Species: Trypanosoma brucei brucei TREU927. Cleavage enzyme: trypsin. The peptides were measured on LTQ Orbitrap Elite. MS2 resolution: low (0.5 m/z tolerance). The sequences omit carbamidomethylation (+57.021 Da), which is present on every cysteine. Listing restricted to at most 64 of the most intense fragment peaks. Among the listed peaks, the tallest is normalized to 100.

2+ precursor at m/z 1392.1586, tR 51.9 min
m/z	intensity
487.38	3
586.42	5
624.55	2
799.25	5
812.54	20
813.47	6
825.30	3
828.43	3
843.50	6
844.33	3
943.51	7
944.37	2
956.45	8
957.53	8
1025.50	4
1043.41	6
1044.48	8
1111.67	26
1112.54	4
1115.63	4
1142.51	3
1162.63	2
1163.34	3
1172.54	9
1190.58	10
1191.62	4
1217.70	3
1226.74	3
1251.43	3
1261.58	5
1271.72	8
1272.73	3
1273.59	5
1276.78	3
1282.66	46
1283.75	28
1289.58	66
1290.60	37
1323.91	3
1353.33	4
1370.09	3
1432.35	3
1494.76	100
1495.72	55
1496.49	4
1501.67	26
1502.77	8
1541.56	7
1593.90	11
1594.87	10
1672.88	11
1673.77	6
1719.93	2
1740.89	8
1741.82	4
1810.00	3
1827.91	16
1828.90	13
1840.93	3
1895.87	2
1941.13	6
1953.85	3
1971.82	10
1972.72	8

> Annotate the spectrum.
- y5, 487.38
- y6, 586.42
- y8, 812.54
- y9, 943.51
- y11, 1111.67
- y13, 1282.66
- y15, 1494.76
- y16, 1593.90
- y17, 1740.89
- y18, 1827.91
- y19, 1941.13
- b8, 956.45
- b9, 1043.41
- b10, 1190.58
- b11, 1289.58
- b13, 1501.67
- b15, 1672.88
- b17, 1840.93
- b18, 1971.82
- y18-H2O, 1810.00
- b7-H2O, 825.30
- b9-H2O, 1025.50
- b10-H2O, 1172.54
- b11-H2O, 1271.72
- b18-H2O, 1953.85
- a10, 1162.63
- a11, 1261.58
- y8 13C, 813.47
- y9 13C, 944.37
- y11 13C, 1112.54
- b10 13C, 1191.62
- b11-H2O 13C, 1272.73
- y13 13C, 1283.75
- b11 13C, 1290.60
- y15 13C, 1495.72
- b13 13C, 1502.77
- y16 13C, 1594.87
- b15 13C, 1673.77
- y18 13C, 1828.90
- b18 13C, 1972.72

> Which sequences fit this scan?
HVCCATNISFVPDGNPAMPEVALAGR [almost certain]